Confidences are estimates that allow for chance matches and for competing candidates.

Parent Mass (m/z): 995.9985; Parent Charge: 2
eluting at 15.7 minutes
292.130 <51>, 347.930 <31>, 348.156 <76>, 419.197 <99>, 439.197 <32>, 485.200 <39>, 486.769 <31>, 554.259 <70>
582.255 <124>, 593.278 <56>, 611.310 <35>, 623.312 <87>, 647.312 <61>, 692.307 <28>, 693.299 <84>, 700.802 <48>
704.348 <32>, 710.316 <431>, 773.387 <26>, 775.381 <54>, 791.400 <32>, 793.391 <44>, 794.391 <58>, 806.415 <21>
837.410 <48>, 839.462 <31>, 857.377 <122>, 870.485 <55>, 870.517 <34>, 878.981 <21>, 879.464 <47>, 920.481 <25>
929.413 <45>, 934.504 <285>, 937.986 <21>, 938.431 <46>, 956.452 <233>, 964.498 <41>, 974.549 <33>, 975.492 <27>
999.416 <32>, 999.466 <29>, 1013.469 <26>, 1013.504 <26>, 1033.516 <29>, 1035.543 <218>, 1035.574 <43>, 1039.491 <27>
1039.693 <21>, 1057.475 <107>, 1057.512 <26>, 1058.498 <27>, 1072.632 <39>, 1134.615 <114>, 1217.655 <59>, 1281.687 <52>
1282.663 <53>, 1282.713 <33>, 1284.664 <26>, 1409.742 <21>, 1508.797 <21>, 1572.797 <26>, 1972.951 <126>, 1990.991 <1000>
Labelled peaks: y5 at 623.312 | y8 at 934.504 | y9 at 1035.543 | y10 at 1134.615 | y11 at 1281.687 | y12 at 1409.742 | y13 at 1572.797 | y15^2 at 878.981 | b3 at 348.156 | b4 at 419.197 | b5 at 582.255 | b6 at 710.316 | b7 at 857.377 | b8 at 956.452 | b9 at 1057.512 | y13-64 at 1508.797 | b6-18 at 692.307 | b6-17 at 693.299 | b7-64 at 793.391 | b8-18 at 938.431 | b9-18 at 1039.491 | a5 at 554.259 | prec at 1990.991 | YQ internal at 292.130 | YQF internal at 439.197
Top hit: M[Oxidation]SLAYQFVTPLTSM[Oxidation]TIR (confidence 99%)
Modified residues: oxidation on M1 and oxidation on M14
Molecular formula: C88H143N21O27S2
Theoretical neutral mass: 1989.9904 Da
Precursor error: -4.0 ppm
Intensity explained: 67%
Backbone bonds with an ion: 9 of 16
Observed mass: 1989.982 Da
Order not shown by the fragments: M1-S2, P10-T12, S13-R17

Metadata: Enzyme: trypsin.